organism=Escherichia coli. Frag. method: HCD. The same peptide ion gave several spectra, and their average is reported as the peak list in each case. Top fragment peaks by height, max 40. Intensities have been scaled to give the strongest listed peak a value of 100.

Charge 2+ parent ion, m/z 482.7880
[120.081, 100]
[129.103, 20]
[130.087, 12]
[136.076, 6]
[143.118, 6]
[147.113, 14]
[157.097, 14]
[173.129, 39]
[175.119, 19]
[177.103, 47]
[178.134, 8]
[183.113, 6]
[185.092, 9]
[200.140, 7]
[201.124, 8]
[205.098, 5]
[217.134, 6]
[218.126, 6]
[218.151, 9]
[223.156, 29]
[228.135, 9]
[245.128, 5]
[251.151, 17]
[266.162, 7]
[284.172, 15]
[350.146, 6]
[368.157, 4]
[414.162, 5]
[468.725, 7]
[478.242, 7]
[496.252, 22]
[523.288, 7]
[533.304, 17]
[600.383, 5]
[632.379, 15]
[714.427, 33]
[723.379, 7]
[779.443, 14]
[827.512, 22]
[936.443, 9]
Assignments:
175.119 y1 +R
600.383 y5
714.427 y6 +N
827.512 y7 +L
251.151 b2 +HL
223.156 a2
Top hit: HLNVNVLR (high, 99%)
PTMs: none
Chemical formula: C42H73N15O11
Theoretical neutral mass: 963.5614 Da
From protein: Autonomous glycyl radical cofactor (grcA, P68066)
Location: 72-79